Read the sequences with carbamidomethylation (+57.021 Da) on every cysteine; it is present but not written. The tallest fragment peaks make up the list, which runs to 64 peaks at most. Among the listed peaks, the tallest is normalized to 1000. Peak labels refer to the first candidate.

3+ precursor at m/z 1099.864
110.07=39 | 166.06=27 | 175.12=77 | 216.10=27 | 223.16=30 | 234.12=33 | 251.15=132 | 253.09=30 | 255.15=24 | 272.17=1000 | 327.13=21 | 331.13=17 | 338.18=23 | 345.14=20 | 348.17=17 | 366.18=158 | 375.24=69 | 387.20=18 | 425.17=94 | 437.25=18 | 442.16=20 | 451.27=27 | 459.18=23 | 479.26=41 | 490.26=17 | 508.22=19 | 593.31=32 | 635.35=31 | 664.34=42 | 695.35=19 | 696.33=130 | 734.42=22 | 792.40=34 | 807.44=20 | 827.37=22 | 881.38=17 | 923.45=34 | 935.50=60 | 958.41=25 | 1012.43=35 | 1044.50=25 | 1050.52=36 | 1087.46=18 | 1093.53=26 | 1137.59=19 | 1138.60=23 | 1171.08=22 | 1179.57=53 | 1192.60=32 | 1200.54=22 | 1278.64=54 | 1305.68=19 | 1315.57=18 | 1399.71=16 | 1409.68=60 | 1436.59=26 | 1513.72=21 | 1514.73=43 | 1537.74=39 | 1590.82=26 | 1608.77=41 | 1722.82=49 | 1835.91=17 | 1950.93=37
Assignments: 175.12 y(1) +R, 272.17 y(2) +P, 387.20 y(3) +D, 696.33 y(6) +PPD, 827.37 y(7) +M, 958.41 y(8) +M, 1087.46 y(9) +E, 1200.54 y(10) +L, 1315.57 y(11) +D, 216.10 b(3) +AGS, 345.14 b(4) +E, 459.18 b(5) +N, 1093.53 b(11), 1192.60 b(12) +V, 1305.68 b(13) +I, 255.15 y(2)-NH3, 327.13 b(4)-H2O, 442.16 b(5)-NH3, 223.16 LH-CO internal, 251.15 LH internal, 253.09 HD internal, 331.13 SEN internal, 338.18 SLH internal, 366.18 HDL internal, 425.17 PPDD internal, 437.25 SLHV internal, 451.27 ISLH internal, 635.35 PSISLH internal, 110.07 imm H
What it could be:
#1 AGSENPSISLHVIGLNGPTHDLEMMPPDDPR via the M+1 peak [45%]
#2 AGSENPSISLHVIGLN(+0.98)GPTHDLEMMPPDDPR [40%]
The 1 Da shift has two readings: isotope or deamidation.

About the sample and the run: The sample analysed here came from Homo sapiens. Digest: trypsin. Acquired with HCD fragmentation.